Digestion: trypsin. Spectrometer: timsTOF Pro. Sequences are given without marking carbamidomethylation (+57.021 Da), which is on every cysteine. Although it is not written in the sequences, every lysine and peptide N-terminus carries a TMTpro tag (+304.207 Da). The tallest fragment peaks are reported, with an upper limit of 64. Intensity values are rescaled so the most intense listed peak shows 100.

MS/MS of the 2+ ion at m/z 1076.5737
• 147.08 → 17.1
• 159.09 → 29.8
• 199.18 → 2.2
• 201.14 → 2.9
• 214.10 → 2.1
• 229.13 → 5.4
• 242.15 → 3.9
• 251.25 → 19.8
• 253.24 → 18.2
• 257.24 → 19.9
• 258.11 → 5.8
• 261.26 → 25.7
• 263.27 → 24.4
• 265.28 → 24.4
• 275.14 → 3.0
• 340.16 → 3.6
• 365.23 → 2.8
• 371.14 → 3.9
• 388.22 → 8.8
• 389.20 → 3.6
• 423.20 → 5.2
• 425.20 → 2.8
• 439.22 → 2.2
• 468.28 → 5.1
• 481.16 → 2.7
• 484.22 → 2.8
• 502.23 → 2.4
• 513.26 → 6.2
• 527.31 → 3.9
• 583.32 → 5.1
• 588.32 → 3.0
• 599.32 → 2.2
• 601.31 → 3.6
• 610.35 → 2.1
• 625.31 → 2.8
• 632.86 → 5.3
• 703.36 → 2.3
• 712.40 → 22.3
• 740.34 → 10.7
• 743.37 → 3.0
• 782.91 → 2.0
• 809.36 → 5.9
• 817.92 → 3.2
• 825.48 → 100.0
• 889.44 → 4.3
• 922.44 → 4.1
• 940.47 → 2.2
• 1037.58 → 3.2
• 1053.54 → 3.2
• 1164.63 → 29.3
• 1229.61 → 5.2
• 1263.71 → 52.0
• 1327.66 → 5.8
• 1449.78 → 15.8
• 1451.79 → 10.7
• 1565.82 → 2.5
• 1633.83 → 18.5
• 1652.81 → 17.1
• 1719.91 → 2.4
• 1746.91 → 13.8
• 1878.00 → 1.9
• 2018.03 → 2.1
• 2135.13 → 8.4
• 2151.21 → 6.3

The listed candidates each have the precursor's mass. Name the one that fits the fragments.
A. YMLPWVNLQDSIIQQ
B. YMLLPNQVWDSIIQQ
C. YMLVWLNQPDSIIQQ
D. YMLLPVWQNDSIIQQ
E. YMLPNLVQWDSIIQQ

YMLLPNQVWDSIIQQ (B). The number of matched b and y ions is 8 for A, 13 for B, 8 for C, 10 for D and 10 for E.

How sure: confident, 99%
Fragment ions: 825.48 = b4, 1263.71 = b8, 159.09 = immonium W, 1164.63 = b7, 712.40 = b3, 1633.83 = b11-H2O, 147.08 = y1, 1449.78 = b9, 1746.91 = b12-H2O, 740.34 = int PNQVWD, 388.22 = y3, 1327.66 = y11, 258.11 = y2-NH3, 468.28 = b1, 889.44 = y7, 242.15 = int IQ, 340.16 = int PNQ, 625.31 = int PNQVW, 502.23 = int WDSI, 703.36 = y6, 599.32 = b2, 1878.00 = b13